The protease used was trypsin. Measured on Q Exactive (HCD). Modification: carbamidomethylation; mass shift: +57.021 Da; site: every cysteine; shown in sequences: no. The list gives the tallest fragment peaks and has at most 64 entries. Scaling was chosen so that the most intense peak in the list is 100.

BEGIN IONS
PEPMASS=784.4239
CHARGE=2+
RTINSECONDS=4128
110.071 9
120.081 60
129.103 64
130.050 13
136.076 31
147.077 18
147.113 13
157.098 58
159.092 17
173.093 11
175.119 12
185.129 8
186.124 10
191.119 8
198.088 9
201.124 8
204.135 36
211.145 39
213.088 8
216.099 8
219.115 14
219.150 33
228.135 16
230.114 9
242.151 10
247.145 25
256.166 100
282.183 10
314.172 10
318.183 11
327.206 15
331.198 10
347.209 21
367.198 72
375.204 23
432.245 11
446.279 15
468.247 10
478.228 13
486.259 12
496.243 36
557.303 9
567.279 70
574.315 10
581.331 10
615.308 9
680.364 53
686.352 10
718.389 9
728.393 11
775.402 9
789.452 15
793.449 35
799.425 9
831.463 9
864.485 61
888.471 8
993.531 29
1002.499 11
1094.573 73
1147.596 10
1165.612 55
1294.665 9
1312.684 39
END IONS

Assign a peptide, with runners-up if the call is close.
1) GVVFATEALLAEYGK, 0.99

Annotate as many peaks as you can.
- 256.166: b3
- 1094.573: y10
- 367.198: y3
- 567.279: y5
- 129.103: a2
- 864.485: y8
- 120.081: imm F
- 157.098: b2
- 1165.612: y11
- 680.364: y6
- 1312.684: y12
- 496.243: y4
- 204.135: y2
- 793.449: y7
- 219.150: internal VF-CO
- 136.076: imm Y
- 993.531: y9
- 247.145: internal VF
- 219.115: internal FA
- 478.228: y4-H2O
- 147.113: y1
- 318.183: internal VFA
- 173.093: internal AT
- 186.124: y2-H2O
- 686.352: b7-H2O
- 1147.596: y11-H2O
- 314.172: internal EAL
- 1294.665: y12-H2O
- 775.402: b8
- 191.119: internal FA-CO
- 185.129: internal AL

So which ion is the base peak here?
At m/z 256.166 the ion is b3, which denotes the first 3 residues (GVV), charge 1+.

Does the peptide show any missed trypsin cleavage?
Zero.

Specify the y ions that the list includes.
y1, y2, y3, y4, y5, y6, y7, y8, y9, y10, y11 and y12.

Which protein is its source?
Glutamate dehydrogenase 2 (GDH2, Q38946, Arabidopsis thaliana), residues 188 to 202 (shared; other genes: 3).